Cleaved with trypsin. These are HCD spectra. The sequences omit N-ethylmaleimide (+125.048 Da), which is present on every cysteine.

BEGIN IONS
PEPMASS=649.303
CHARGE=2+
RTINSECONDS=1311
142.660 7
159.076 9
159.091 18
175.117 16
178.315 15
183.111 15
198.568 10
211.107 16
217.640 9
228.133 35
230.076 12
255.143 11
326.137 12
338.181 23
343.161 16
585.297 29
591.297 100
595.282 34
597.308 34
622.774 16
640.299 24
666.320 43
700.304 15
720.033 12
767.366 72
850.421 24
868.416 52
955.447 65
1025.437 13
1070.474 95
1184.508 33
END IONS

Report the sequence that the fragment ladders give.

With m/z 649.303 and charge 2+, the precursor has a neutral mass of 1296.591 Da.

y series | from C-terminus | start H2O + H+ (19.018):
y1 175.117: +156.099 = R
y2 338.181: +163.064 = Y
y4 595.282: +257.101 = possibly A + W, or E + Q
y5 666.320: +71.038 = A
y6 767.366: +101.046 = T
y7 868.416: +101.050 = T
y8 955.447: +87.031 = S
y9 1070.474: +115.027 = D
y10 1184.508: +114.034 = N
Final y -> MH+: 113.09 = L/I

b ions, from the N-terminus, starting at a proton (1.007):
b2 228.133: +227.126 = possibly A + R, or L/I + N, or Q + V
b3 343.161: +115.028 = D

Reading, N- to C-terminus: LNDSTTA[gap 257.101]YR (unresolved stretches are given as masses). L is written for L/I.

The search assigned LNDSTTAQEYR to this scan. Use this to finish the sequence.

257.101 Da is QE, whose residues add up to 257.101.
The whole peptide comes to 1296.595 Da, against 1296.591 measured.

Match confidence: very high, 99%
Fragment annotation: 175.117 [y1+], 211.107 [b2-NH3+], 228.133 [b2+], 230.076 [ND internal], 326.137 [b3-NH3+], 338.181 [y2+], 343.161 [b3+], 595.282 [y4+], 640.299 [p-H2O++], 666.320 [y5+], 767.366 [y6+], 868.416 [y7+], 955.447 [y8+], 1070.474 [y9+], 1184.508 [y10+]